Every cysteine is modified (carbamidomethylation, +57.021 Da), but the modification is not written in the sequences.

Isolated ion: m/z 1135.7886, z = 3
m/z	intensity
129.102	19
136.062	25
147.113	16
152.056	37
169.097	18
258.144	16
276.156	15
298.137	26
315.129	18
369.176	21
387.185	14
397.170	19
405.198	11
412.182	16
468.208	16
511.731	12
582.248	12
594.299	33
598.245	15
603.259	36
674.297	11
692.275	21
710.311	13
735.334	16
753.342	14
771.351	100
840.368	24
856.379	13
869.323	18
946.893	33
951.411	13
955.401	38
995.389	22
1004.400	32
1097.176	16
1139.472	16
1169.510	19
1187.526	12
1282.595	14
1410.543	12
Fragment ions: y1 +K (147.113) | y2 +E (276.156) | y3 +E (405.198) | y7 (869.323) | b3 +QAD (315.129) | b8 (856.379) | b11 +TTE (1187.526) | y1-H2O (129.102) | y2-H2O (258.144) | y3-H2O (387.185) | y5-H3PO4 (603.259) | y6-H3PO4 (674.297) | y7-H3PO4 (771.351) | y12-H3PO4 (1410.543) | y18-H3PO4(2+) (1004.400) | b4-NH3 (397.170) | b5-NH3 (468.208) | b6-H2O (582.248) | b7-H2O (710.311) | b11-H2O (1169.510) | b12-H2O (1282.595) | int. PA (169.097) | int. PAE (298.137) | int. PAEN (412.182) | int. PAENGE (598.245)
Candidates, best first:
  QADVADQQTTELPAENGETENQS[+79.9663]PAS[+79.9663]EEEK (confidence 0.80)
  QADVADQQTTELPAENGET[+79.9663]ENQSPAS[+79.9663]EEEK (confidence 0.05)
The doubt is over which residue is modified.
Protein: Non-histone chromosomal protein HMG-14 (Hmgn1, P18608)
Species: Mus musculus
Neutral mass: 3404.344 Da

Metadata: The origin of the sample is Mus musculus. The protease used was trypsin. Instrument of acquisition: Q Exactive.